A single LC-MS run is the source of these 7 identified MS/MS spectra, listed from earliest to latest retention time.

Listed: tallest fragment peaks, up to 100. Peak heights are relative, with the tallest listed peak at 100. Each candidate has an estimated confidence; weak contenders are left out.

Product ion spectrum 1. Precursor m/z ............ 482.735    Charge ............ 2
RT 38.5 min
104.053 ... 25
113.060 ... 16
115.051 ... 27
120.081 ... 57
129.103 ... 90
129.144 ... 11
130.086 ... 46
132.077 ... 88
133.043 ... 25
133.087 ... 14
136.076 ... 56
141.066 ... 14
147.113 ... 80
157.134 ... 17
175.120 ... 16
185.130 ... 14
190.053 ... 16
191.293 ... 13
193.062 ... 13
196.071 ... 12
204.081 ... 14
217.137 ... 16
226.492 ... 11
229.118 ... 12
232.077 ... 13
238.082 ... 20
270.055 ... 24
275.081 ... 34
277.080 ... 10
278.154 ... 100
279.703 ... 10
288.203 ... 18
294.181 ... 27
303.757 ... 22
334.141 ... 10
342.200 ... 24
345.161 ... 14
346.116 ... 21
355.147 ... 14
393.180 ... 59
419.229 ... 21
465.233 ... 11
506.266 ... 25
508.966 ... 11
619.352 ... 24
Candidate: NC[Carbamidomethyl]ALIDMK
Chance of being right: 99%
Molecular formula: C39H69N11O13S2
Peak labels: immonium M (104.053), y1-H2O (129.103), y1-NH3 (130.086), immonium C(cam) (133.043), y1 (147.113), b2 (275.081), y2 (278.154), LID internal (342.200), C[Carbamidomethyl]AL internal (345.161), b3 (346.116), y3 (393.180), y4 (506.266), y5 (619.352)

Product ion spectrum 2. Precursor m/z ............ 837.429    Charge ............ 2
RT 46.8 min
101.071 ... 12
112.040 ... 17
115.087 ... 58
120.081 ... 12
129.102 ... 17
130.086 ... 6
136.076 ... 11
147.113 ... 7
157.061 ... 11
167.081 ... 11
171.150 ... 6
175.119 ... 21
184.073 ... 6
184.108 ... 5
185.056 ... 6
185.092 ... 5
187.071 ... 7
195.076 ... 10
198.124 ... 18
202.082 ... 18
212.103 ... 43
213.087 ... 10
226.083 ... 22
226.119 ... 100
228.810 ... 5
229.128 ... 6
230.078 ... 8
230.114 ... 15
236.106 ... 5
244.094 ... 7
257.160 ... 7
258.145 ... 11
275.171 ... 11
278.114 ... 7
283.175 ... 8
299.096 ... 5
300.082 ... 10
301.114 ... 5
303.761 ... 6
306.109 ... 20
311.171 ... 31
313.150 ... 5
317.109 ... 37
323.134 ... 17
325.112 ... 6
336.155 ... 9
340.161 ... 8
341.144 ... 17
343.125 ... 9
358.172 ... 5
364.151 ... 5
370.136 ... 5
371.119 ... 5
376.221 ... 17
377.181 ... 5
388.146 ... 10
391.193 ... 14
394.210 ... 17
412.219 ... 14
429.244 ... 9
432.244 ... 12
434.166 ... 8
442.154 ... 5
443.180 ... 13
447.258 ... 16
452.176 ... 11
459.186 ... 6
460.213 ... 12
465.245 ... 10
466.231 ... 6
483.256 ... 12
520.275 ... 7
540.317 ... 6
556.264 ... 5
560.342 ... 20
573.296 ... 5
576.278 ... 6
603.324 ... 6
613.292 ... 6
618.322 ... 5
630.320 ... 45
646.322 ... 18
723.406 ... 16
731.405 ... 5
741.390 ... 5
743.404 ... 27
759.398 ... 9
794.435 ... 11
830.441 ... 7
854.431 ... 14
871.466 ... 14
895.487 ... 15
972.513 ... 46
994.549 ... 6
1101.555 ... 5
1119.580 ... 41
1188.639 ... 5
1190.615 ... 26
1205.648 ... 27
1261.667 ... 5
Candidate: [Acetyl]-SNPQPNVTAYLATQK
Chance of being right: 99%
Molecular formula: C73H116N20O25
Peak labels: immonium Q (101.071), y1-H2O (129.102), y1-NH3 (130.086), immonium Y (136.076), y1 (147.113), b2-H2O (226.083), b2 (244.094), y2-H2O (257.160), y2-NH3 (258.145), y2 (275.171), PNV internal (311.171), a3 (313.150), b3-H2O (323.134), TAY internal (336.155), NPQ internal (340.161), b3 (341.144), y3 (376.221), PNVT internal (412.219), y4-H2O (429.244), y4 (447.258), b4-NH3 (452.176), PNVTA internal (483.256), y5 (560.342), y11++ (603.324), PNVTAY internal (646.322), y6 (723.406), y7 (794.435), y8 (895.487), y9 (994.549), y11-NH3 (1188.639), y11 (1205.648)

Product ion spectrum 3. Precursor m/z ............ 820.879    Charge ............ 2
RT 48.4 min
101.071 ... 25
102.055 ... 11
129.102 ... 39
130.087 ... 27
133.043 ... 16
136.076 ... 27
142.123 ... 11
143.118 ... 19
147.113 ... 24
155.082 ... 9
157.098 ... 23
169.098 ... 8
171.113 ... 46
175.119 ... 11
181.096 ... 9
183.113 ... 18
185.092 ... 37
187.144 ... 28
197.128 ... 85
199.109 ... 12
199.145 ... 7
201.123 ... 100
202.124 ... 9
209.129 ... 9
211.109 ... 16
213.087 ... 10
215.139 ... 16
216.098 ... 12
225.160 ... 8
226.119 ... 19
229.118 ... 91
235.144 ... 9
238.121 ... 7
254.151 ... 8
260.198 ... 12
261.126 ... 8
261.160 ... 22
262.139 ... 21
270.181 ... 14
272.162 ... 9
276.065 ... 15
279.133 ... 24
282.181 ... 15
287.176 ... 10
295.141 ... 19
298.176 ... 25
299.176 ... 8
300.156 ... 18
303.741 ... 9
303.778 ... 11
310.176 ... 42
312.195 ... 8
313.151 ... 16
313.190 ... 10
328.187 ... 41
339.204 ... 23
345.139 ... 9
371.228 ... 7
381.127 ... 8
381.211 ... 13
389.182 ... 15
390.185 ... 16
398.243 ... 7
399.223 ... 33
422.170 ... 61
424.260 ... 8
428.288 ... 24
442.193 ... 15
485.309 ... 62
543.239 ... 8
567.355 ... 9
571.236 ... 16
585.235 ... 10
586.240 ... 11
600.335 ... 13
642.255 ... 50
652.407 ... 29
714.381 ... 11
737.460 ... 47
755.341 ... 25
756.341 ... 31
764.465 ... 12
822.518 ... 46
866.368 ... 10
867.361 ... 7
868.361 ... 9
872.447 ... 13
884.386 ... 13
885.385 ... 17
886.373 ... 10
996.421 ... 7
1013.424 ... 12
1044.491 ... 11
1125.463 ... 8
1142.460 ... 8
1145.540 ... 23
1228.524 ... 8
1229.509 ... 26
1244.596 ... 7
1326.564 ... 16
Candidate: ITTPSQEELGYC[Carbamidomethyl]DK
Chance of being right: 99%
Molecular formula: C69H109N17O27S
Peak labels: immonium Q (101.071), immonium E (102.055), y1-H2O (129.102), y1-NH3 (130.087), immonium C(cam) (133.043), immonium Y (136.076), y1 (147.113), a2 (187.144), b2-H2O (197.128), b2 (215.139), y2 (262.139), PSQ-H2O internal (295.141), b3-H2O (298.176), TTP internal (300.156), PSQ internal (313.151), SQE internal (345.139), y3 (422.170), PSQE internal (442.193), PSQEE internal (571.236), y4 (585.235), y5 (642.255), y6 (755.341), y7-H2O (866.368), y7-NH3 (867.361), y7 (884.386), y8 (1013.424), y10 (1228.524)

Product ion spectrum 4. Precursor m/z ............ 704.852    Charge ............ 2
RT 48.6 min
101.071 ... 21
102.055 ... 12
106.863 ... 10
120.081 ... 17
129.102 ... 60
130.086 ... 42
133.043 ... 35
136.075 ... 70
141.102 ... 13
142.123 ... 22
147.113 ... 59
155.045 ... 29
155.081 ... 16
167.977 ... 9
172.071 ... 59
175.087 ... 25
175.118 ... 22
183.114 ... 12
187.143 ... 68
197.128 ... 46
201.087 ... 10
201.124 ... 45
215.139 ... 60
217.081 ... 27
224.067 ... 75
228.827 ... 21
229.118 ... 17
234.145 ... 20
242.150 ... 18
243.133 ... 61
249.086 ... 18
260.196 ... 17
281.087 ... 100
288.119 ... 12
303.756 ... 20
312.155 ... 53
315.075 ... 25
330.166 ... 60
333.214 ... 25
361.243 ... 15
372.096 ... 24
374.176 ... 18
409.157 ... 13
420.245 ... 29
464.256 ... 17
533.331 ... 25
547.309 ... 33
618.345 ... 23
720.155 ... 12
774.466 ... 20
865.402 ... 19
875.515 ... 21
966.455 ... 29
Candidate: ITDITC[Carbamidomethyl]SAGETIK
Chance of being right: 99%
Molecular formula: C58H101N15O23S
Peak labels: immonium E (102.055), y1-H2O (129.102), y1-NH3 (130.086), immonium C(cam) (133.043), y1 (147.113), a2 (187.143), b2-H2O (197.128), b2 (215.139), y2 (260.196), GET internal (288.119), b3-H2O (312.155), b3 (330.166), y3 (361.243), y5 (547.309), y6 (618.345), y8 (865.402), y9 (966.455)

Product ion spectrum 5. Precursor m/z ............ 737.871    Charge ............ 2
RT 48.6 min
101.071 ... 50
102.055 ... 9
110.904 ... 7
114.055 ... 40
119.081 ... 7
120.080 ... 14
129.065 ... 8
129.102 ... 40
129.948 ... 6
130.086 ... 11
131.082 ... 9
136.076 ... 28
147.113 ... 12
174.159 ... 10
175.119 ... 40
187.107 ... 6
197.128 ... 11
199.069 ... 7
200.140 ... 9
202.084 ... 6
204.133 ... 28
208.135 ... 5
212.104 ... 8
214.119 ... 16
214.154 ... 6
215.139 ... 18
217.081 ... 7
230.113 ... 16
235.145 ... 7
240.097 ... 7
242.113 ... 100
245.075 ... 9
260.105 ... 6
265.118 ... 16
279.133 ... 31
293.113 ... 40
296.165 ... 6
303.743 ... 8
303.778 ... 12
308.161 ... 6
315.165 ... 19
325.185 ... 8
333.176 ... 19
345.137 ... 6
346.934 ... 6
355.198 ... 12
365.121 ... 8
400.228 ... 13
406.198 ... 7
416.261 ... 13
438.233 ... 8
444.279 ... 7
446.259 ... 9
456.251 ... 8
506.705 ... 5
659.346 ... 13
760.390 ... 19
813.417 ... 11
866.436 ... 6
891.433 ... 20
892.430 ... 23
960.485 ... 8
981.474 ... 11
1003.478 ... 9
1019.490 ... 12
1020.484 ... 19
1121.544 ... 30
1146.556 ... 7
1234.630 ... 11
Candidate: [Acetyl]-AQLTQMTNEQLR
Chance of being right: 99%
Molecular formula: C60H103N19O22S
Peak labels: immonium Q (101.071), immonium E (102.055), b1 (114.055), y1 (175.119), a2 (214.119), b2 (242.113), TNE internal (345.137), b3 (355.198), y3 (416.261), b4-H2O (438.233), y5 (659.346), y6 (760.390), y7 (891.433), y7 isotope (892.430), y8 (1019.490)

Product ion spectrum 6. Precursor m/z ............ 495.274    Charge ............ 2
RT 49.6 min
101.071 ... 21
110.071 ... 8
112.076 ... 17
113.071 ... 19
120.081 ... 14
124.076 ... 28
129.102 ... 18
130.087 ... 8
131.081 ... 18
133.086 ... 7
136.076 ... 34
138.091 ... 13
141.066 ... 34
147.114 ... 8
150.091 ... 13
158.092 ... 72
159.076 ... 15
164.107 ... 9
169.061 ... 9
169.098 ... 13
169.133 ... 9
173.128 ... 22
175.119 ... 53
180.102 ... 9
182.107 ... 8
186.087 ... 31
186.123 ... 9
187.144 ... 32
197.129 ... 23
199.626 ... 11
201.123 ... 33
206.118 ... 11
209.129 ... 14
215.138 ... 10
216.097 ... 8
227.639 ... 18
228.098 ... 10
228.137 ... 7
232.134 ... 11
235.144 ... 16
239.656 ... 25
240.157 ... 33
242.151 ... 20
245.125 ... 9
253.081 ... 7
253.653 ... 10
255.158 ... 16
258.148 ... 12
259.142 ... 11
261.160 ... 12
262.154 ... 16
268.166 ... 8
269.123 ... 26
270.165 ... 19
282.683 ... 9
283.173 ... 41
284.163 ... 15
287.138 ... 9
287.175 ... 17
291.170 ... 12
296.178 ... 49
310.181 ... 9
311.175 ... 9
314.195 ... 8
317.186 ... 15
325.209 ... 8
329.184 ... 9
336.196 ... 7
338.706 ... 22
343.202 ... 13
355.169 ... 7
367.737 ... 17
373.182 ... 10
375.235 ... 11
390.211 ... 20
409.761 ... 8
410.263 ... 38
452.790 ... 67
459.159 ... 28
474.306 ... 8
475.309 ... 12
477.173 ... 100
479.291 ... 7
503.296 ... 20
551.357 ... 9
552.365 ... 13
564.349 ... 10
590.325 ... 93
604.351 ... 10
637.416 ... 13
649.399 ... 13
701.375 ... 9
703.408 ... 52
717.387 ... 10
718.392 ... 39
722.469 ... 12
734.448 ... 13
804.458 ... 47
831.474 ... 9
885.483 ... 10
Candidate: NATLSLQSR
Chance of being right: 99%
Molecular formula: C40H72N14O15
Peak labels: immonium Q (101.071), a2 (158.092), b2-NH3 (169.061), y1 (175.119), b2 (186.087), y2-NH3 (245.125), a3 (259.142), y2 (262.154), b3-H2O (269.123), b3 (287.138), SLQ internal (329.184), y6-H2O++ (343.202), y3-NH3 (373.182), y3 (390.211), y4 (503.296), y5 (590.325), y6 (703.408), y7 (804.458)

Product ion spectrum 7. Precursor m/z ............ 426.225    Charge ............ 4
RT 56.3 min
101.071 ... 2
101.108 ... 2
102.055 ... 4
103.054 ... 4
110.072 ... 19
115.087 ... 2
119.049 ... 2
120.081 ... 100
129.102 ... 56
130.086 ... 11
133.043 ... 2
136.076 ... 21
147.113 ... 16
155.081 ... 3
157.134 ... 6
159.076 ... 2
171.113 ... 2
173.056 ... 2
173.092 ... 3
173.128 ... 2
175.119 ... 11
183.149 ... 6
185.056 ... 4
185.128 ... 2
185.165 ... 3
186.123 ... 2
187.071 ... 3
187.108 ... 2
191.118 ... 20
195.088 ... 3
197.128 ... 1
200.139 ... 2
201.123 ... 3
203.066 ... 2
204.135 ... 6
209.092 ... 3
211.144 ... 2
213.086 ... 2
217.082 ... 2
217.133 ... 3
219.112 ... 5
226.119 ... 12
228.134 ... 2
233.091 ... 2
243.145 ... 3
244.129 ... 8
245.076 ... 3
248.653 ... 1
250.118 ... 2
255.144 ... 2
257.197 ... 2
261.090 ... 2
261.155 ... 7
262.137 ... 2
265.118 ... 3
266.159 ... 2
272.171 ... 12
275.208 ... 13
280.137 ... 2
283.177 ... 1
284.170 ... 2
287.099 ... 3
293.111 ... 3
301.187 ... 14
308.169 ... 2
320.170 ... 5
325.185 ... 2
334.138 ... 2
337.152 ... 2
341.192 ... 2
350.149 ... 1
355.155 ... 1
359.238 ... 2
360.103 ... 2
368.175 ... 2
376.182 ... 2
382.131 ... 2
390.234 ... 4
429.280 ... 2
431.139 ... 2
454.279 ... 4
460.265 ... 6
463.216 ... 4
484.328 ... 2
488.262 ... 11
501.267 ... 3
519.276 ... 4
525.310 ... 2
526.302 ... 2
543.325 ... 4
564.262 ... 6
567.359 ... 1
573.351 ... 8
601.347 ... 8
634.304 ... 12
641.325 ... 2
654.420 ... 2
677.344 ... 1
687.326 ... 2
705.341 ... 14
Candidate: DDKPINYEAINKPGK
Chance of being right: 90%
Molecular formula: C75H120N20O25
Peak labels: immonium K (101.108), immonium E (102.055), y1-H2O (129.102), y1-NH3 (130.086), immonium Y (136.076), y1 (147.113), y2-H2O (186.123), y2-NH3 (187.108), a2 (203.066), y2 (204.135), y3-H2O (283.177), y3 (301.187), y4 (429.280), y5-NH3 (526.302), y5 (543.325)

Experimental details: Organism(s): Drosophila melanogaster. The study asks how Drosophila Neuroligin 2 (DNlg2) controls F-actin assembly at the neuromuscular junction. Mass spectrometry was used to find DNlg2-interacting proteins. One experiment used GFP-Trap pull-down of EGFP-tagged DNlg2 against a GFP-only control. The other used GST pull-downs of the extracellular and intracellular DNlg2 fragments incubated with adult fly head lysate. Experimental condition: extract: affinity pull-down. Cleavage enzyme: trypsin. Data were collected with HCD fragmentation on Q Exactive.